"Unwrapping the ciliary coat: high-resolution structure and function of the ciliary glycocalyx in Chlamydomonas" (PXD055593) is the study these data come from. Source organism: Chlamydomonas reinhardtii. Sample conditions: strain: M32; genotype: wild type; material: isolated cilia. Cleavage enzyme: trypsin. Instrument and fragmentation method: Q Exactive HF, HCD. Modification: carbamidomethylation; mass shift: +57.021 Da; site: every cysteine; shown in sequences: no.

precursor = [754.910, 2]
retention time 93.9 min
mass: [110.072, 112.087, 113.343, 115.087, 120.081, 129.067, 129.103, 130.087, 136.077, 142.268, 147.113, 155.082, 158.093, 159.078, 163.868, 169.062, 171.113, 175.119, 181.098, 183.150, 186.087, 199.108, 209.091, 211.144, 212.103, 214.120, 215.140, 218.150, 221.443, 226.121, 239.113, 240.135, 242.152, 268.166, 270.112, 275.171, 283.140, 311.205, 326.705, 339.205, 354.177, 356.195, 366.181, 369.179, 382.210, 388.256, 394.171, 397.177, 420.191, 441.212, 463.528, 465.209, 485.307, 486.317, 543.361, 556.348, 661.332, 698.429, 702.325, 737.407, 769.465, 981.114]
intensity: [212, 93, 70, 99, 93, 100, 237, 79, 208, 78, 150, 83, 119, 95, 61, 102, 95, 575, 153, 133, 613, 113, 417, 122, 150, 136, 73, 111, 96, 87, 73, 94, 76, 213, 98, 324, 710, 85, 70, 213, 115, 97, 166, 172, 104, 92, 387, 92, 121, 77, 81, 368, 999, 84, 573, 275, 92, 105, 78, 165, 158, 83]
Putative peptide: EPGQASAVAAAAPLGAK
Estimated probability: 99%
Molecular formula: C65H109N19O22 | Intensity explained: 49% | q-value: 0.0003 | Protein match: Phototropin (PHOT, Q8LPD9) | Organism: Chlamydomonas reinhardtii | Measured neutral mass: 1507.805 Da
Peak annotations: {"y5+": 485.307, "int(PGQ)": 283.140, "b2-H2O+": 209.091, "b4-H2O+": 394.171, "b5-H2O+": 465.209, "y3+": 275.171, "y6+": 556.348, "y1-H2O+": 129.103, "int(APLG)": 339.205, "int(PLG)": 268.166, "y9+": 769.465, "y1+": 147.113, "int(AAA)": 214.120, "int(PGQA)": 354.177, "a2+": 199.108, "y2+": 218.150, "y8+": 698.429, "int(AAP)": 240.135, "y4+": 388.256, "y1-NH3+": 130.087, "int(PGQAS)": 441.212, "int(AVA)": 242.152}